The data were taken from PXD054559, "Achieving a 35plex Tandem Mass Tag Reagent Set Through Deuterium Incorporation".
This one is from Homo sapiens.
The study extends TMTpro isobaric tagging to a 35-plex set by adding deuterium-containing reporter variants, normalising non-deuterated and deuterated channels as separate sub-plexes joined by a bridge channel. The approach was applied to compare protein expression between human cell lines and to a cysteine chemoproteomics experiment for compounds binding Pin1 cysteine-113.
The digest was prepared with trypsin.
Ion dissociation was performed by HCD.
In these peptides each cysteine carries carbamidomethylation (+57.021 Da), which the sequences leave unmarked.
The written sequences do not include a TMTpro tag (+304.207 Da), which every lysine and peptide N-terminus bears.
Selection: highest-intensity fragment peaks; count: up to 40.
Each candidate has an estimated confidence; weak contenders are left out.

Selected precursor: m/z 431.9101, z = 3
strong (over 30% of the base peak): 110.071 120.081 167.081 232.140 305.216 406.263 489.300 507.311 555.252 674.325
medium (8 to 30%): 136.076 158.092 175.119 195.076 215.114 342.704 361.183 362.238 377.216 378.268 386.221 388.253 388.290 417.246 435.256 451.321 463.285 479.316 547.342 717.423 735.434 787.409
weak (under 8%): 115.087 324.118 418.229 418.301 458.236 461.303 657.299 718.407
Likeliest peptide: TTIFS(-18.01)PEGR (confidence 85%)
Formula: C52[13C]7H93N13[15N]2O17
Error: +2.7 ppm
Backbone bonds with an ion: 7 of 8
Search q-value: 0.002
Order not fixed by the main ion series: F4-S5
Ion assignments: 120.081 [imm. F] | 158.092 [y1-NH3] | 167.081 [int S(-18.01)P] | 175.119 [y1] | 215.114 [y2-NH3] | 232.140 [y2] | 305.216 [intact tag] | 361.183 [y3] | 378.268 [a1] | 406.263 [b1] | 458.236 [y4] | 479.316 [a2] | 489.300 [b2-H2O] | 507.311 [b2] | 657.299 [y6-NH3] | 674.325 [y6] | 787.409 [y7]